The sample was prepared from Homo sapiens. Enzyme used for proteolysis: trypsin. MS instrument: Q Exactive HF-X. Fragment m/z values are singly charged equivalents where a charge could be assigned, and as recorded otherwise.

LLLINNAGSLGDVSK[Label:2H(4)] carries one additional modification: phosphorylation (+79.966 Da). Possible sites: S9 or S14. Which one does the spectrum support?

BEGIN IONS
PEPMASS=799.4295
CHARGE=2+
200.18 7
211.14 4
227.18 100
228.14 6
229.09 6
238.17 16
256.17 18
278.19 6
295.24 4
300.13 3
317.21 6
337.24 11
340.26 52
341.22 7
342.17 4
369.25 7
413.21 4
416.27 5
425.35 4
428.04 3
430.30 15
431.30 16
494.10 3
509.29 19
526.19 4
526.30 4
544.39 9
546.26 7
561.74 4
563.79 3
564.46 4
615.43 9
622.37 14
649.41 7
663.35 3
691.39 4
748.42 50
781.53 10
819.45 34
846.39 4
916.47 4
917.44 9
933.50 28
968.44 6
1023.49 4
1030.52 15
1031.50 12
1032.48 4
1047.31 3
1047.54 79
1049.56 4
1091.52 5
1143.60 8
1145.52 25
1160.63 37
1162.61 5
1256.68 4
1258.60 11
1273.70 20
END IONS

There is a fit between y(2) at 238.17, y(5) at 509.29 and y(6) at 622.37 and S9, and none between y(2) at 238.17, y(5) at 509.29 and y(6) at 622.37 and S14. Modified at S9: LLLINNAGS[Phospho]LGDVSK[Label:2H(4)].

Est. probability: 99%
Peak identities: 227.18 [b(2)] | 1047.54 [y(11)-H3PO4] | 340.26 [b(3)] | 748.42 [y(8)-H3PO4] | 1160.63 [y(12)-H3PO4] | 819.45 [y(9)-H3PO4] | 933.50 [y(10)-H3PO4] | 1145.52 [y(11)] | 1273.70 [y(13)-H3PO4] | 509.29 [y(5)] | 238.17 [y(2)] | 622.37 [y(6)] | 1258.60 [y(12)] | 337.24 [y(3)] | 341.22 [int LIN] | 228.14 [int IN] | 229.09 [int NN] | 846.39 [y(8)] | 691.39 [y(7)-H3PO4] | 413.21 [int INNA] | 300.13 [int NNA]